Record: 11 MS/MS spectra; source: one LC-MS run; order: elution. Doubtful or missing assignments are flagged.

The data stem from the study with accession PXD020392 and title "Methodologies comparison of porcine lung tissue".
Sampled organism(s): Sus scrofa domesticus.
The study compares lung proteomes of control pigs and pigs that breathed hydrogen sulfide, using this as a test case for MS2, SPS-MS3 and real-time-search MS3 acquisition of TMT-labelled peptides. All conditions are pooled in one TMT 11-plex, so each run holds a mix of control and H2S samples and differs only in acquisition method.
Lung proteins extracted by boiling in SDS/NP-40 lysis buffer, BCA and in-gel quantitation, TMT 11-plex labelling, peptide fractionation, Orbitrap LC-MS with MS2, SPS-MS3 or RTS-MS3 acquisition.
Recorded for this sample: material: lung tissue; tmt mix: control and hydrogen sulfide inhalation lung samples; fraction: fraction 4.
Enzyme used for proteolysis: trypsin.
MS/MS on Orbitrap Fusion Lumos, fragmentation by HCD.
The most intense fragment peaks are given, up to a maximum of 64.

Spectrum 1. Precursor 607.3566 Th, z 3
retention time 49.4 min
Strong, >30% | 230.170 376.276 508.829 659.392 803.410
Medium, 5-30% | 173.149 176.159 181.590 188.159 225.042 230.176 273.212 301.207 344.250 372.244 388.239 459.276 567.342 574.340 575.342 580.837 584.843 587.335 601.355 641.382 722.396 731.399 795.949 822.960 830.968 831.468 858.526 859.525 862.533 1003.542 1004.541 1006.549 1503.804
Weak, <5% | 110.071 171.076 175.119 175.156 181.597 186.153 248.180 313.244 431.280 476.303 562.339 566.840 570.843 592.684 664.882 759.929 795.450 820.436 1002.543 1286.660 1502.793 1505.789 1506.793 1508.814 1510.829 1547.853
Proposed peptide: (tmt)-AASQTDK(tmt)PADK(tmt) isolated at M+1 [confident, 99%]
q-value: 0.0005
Ions assigned: 376.276: y1 +K(tmt) | 562.339: y3 +AD | 659.392: y4 +P | 508.829: y5²⁺ +K(tmt) | 759.929: y10²⁺ | 301.207: b1 +(tmt)-A | 372.244: b2 +A | 459.276: b3 +S | 587.335: b4 +Q | 803.410: b6 +TD | 580.837: b7²⁺ +K(tmt) | 664.882: b9²⁺ +PA | 722.396: b10²⁺ +D | 641.382: y4-H2O | 273.212: a1 | 344.250: a2 | 431.280: a3 | 574.340: int(TDK(tmt)) | 230.170: cleaved tag | 575.342: int(TDK(tmt)) isotope

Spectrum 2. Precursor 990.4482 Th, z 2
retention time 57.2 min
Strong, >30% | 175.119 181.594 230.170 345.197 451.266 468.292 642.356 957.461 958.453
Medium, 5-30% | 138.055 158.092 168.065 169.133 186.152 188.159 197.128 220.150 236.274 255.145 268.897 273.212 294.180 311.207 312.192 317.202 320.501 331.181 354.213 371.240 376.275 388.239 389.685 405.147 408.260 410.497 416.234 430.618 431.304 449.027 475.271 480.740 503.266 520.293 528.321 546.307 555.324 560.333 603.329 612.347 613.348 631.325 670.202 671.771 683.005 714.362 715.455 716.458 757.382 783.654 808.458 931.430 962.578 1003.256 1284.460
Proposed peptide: (tmt)-DASQM(ox)EDAEDSSPPVR isolated at M+1 [confident, 99%]
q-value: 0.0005
Ions assigned: 175.119: y1 +R | 371.240: y3 +PV | 468.292: y4 +P | 555.324: y5 +S | 642.356: y6 +S | 757.382: y7 +D | 957.461: y9 +AE | 345.197: b1 +(tmt)-D | 416.234: b2 +A | 503.266: b3 +S | 631.325: b4 +Q | 158.092: y1-NH3 | 354.213: y3-NH3 | 451.266: y4-NH3 | 714.362: b5-CH4SO | 317.202: a1 | 388.239: a2 | 475.271: a3 | 603.329: a4 | 169.133: int(PV-CO) | 197.128: int(PV) | 294.180: int(PPV) | 230.170: cleaved tag

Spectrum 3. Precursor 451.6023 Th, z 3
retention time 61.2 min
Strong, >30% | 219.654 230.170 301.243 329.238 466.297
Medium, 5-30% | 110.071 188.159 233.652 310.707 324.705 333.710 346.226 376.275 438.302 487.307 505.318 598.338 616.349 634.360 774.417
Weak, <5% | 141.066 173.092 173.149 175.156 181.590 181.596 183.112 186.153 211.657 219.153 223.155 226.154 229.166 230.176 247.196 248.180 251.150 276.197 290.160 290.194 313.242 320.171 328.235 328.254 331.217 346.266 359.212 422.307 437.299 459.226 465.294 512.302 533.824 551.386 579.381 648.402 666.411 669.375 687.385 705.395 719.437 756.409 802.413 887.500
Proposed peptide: no peptide assigned

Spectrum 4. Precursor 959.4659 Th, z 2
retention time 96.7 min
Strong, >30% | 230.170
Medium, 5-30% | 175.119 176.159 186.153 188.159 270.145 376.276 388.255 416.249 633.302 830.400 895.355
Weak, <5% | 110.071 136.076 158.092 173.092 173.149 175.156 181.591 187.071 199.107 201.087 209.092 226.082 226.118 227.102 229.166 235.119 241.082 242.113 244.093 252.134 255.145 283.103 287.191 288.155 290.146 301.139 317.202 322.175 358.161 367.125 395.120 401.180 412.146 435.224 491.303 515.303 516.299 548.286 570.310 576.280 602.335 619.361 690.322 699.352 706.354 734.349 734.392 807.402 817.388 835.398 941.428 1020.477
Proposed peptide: (tmt)-WC(cam)GTTANYDQDK(tmt) isolated at M+1 [confident, 99%]
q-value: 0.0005
Ions assigned: 376.276: y1 +K(tmt) | 491.303: y2 +D | 619.361: y3 +Q | 734.392: y4 +D | 416.249: b1 +(tmt)-W | 576.280: b2 +C(cam) | 633.302: b3 +G | 734.349: b4 +T | 835.398: b5 +T | 1020.477: b7 +AN | 602.335: y3-NH3 | 817.388: b5-H2O | 388.255: a1 | 548.286: a2 | 706.354: a4 | 807.402: a5 | 136.076: imm(Y) | 230.170: cleaved tag

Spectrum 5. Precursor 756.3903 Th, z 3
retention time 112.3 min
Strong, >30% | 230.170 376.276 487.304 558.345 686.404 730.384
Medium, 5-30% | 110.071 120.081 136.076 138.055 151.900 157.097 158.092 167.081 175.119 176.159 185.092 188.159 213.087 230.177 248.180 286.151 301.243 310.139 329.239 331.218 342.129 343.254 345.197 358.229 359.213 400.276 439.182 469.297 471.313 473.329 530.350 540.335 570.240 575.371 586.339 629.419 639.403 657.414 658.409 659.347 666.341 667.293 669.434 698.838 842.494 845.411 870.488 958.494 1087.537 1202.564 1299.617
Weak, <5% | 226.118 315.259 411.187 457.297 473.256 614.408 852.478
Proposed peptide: (tmt)-VASAQPSPPDELDAGDLAQR isolated at M+1 [confident, 99%]
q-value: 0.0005
Ions assigned: 175.119: y1 +R | 659.347: y6 | 730.384: y7 +A | 845.411: y8 +D | 958.494: y9 +L | 1087.537: y10 +E | 1202.564: y11 +D | 1299.617: y12 +P | 698.838: y13²⁺ +P | 329.239: b1 +(tmt)-V | 400.276: b2 +A | 487.304: b3 +S | 558.345: b4 +A | 686.404: b5 +Q | 870.488: b7 +PS | 158.092: y1-NH3 | 286.151: y2-NH3 | 469.297: b3-H2O | 540.335: b4-H2O | 852.478: b7-H2O | 301.243: a1 | 530.350: a4 | 658.409: a5 | 842.494: a7 | 157.097: int(PS-CO) | 167.081: int(PS-H2O) | 185.092: int(PS) | 213.087: int(PD) | 226.118: int(QP) | 310.139: int(PPD) | 342.129: int(PDE) | 439.182: int(PPDE) | 570.240: int(PDELD) | 667.293: int(PPDELD) | 230.170: cleaved tag

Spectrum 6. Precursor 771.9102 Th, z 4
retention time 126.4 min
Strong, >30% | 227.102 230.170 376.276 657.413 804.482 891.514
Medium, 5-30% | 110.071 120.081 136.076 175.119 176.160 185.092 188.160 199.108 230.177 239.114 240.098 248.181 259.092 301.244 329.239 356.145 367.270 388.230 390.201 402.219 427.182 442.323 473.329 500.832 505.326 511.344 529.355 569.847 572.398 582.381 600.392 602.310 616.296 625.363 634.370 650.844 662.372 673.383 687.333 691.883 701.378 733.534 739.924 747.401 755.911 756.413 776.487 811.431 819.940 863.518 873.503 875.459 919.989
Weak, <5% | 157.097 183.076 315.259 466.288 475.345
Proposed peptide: (tmt)-VLSAGFSPEEAQQQDEEFEK(tmt)K(tmt) isolated at M+1 [confident, 99%]
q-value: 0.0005
Ions assigned: 376.276: y1 +K(tmt) | 733.534: y2 +K(tmt) | 367.270: y2²⁺ | 505.326: y4²⁺ +FE | 569.847: y5²⁺ +E | 634.370: y6²⁺ +E | 691.883: y7²⁺ +D | 755.911: y8²⁺ +Q | 819.940: y9²⁺ +Q | 329.239: b1 +(tmt)-V | 442.323: b2 +L | 529.355: b3 +S | 600.392: b4 +A | 657.413: b5 +G | 804.482: b6 +F | 891.514: b7 +S | 625.363: y6-H2O²⁺ | 747.401: y8-NH3²⁺ | 811.431: y9-NH3²⁺ | 875.459: y10-NH3²⁺ | 511.344: b3-H2O | 582.381: b4-H2O | 873.503: b7-H2O | 301.244: a1 | 572.398: a4 | 776.487: a6 | 863.518: a7 | 157.097: int(SP-CO) | 185.092: int(SP) | 199.108: int(PE-CO) | 227.102: int(PE) | 259.092: int(EE) | 356.145: int(PEE) | 427.182: int(PEEA) | 120.081: imm(F) | 230.170: cleaved tag | 756.413: y8²⁺ isotope

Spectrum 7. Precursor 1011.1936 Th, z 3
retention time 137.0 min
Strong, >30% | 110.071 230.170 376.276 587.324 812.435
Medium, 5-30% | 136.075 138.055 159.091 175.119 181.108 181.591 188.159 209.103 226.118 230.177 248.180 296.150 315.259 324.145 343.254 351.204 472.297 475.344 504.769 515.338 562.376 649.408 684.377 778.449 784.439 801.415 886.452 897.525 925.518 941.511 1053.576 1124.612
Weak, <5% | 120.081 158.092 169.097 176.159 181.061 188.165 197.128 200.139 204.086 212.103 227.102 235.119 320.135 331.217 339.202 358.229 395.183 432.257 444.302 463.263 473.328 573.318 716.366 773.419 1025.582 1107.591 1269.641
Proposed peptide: (tmt)-IEDPQIQAHWSNINDVYESSVK(tmt) isolated at M+1 [confident, 99%]
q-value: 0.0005
Ions assigned: 376.276: y1 +K(tmt) | 475.344: y2 +V | 562.376: y3 +S | 649.408: y4 +S | 778.449: y5 +E | 941.511: y6 +Y | 1269.641: y9 +NDV | 343.254: b1 +(tmt)-I | 472.297: b2 +E | 587.324: b3 +D | 684.377: b4 +P | 812.435: b5 +Q | 925.518: b6 +I | 1053.576: b7 +Q | 1124.612: b8 +A | 1107.591: b8-NH3 | 315.259: a1 | 444.302: a2 | 784.439: a5 | 897.525: a6 | 1025.582: a7 | 181.108: int(AH-CO) | 209.103: int(AH) | 226.118: int(PQ) | 296.150: int(HW-CO) | 324.145: int(HW) | 339.202: int(PQI) | 395.183: int(AHW) | 110.071: imm(H) | 136.075: imm(Y) | 159.091: imm(W) | 230.170: cleaved tag

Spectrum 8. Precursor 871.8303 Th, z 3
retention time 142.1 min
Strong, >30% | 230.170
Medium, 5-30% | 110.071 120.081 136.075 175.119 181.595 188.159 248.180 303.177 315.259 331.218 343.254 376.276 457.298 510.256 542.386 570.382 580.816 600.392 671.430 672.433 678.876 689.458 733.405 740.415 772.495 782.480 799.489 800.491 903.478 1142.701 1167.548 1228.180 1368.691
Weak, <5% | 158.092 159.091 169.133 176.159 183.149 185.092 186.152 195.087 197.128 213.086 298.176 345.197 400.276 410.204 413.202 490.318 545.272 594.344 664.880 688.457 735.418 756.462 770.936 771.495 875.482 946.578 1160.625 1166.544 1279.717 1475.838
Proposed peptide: (tmt)-LGGLTQAPGNPVLAVQINQDK(tmt), carrying a sodium ion in place of a proton (+21.982 Da) at an undetermined site [possible, 40%]
Ions assigned: 376.276: y1 +K(tmt) | 1279.717: y9 | 1475.838: y11 +PV | 343.254: b1 +(tmt)-L | 400.276: b2 +G | 457.298: b3 +G | 570.382: b4 +L | 671.430: b5 +T | 799.489: b6 +Q | 315.259: a1 | 542.386: a4 | 771.495: a6 | 230.170: cleaved tag

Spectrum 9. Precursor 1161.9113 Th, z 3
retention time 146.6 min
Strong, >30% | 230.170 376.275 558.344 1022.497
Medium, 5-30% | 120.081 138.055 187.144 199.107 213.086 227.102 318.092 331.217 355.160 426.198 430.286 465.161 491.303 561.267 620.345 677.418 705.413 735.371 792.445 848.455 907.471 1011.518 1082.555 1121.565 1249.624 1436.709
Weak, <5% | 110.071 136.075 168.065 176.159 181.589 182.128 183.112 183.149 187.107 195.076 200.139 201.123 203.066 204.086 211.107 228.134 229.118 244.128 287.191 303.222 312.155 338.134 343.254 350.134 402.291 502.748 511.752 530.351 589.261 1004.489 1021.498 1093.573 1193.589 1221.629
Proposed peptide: (tmt)-TVQFSDDVQVETIEPEPEQAYIDEDK(tmt) isolated at M+1 [confident, 99%]
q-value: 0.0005
Ions assigned: 376.275: y1 +K(tmt) | 491.303: y2 +D | 620.345: y3 +E | 735.371: y4 +D | 848.455: y5 +I | 1011.518: y6 +Y | 1082.555: y7 +A | 1436.709: y10 +PEQ | 331.217: b1 +(tmt)-T | 430.286: b2 +V | 558.344: b3 +Q | 705.413: b4 +F | 792.445: b5 +S | 907.471: b6 +D | 1022.497: b7 +D | 1121.565: b8 +V | 1249.624: b9 +Q | 1193.589: y8-NH3 | 1004.489: b7-H2O | 303.222: a1 | 402.291: a2 | 530.351: a3 | 677.418: a4 | 1093.573: a8 | 1221.629: a9 | 199.107: int(EP-CO) | 200.139: int(VQ-CO) | 201.123: int(VE-CO) | 203.066: int(SD) | 211.107: int(VE-H2O) | 227.102: int(EP) | 228.134: int(VQ) | 229.118: int(VE) | 318.092: int(SDD) | 350.134: int(FSD) | 355.160: int(PEQ) | 426.198: int(PEQA) | 465.161: int(FSDD) | 589.261: int(PEQAY) | 120.081: imm(F) | 136.075: imm(Y) | 230.170: cleaved tag

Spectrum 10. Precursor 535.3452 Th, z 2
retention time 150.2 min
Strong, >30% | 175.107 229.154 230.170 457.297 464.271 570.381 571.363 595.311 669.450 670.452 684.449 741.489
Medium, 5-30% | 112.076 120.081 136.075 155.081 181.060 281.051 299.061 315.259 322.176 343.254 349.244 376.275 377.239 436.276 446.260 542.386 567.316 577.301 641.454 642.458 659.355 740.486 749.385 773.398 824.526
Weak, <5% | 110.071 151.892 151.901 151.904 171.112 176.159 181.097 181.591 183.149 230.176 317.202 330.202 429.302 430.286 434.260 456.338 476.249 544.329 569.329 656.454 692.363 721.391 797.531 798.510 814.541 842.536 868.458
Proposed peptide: (tmt)-LNLVATPL [confident, 98%]
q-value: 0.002
Ions assigned: 229.154: y2 +PL | 330.202: y3 +T | 343.254: b1 +(tmt)-L | 457.297: b2 +N | 570.381: b3 +L | 669.450: b4 +V | 740.486: b5 +A | 315.259: a1 | 429.302: a2 | 542.386: a3 | 641.454: a4 | 230.170: cleaved tag

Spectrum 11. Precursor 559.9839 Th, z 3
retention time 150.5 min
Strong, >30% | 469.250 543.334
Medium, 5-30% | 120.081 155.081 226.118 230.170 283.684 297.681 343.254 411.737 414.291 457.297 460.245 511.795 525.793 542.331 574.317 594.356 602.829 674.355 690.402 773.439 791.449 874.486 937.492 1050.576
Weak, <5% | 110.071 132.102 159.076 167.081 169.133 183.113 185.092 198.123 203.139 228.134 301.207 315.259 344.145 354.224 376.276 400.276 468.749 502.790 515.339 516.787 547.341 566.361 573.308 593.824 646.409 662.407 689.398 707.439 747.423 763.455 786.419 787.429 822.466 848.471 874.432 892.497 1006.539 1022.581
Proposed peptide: (tmt)-AVGHLDDLPGALSAL [confident, 99%]
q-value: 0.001
Ions assigned: 132.102: y1 +L | 203.139: y2 +A | 301.207: b1 +(tmt)-A | 400.276: b2 +V | 457.297: b3 +G | 594.356: b4 +H | 297.681: b4²⁺ | 707.439: b5 +L | 354.224: b5²⁺ | 822.466: b6 +D | 411.737: b6²⁺ | 937.492: b7 +D | 469.250: b7²⁺ | 1050.576: b8 +L | 525.793: b8²⁺ | 574.317: b9²⁺ +P | 602.829: b10²⁺ +G | 460.245: b7-H2O²⁺ | 516.787: b8-H2O²⁺ | 593.824: b10-H2O²⁺ | 566.361: a4 | 1022.581: a8 | 155.081: int(PG) | 159.076: int(SA) | 226.118: int(PGA) | 344.145: int(LDD) | 110.071: imm(H) | 230.170: cleaved tag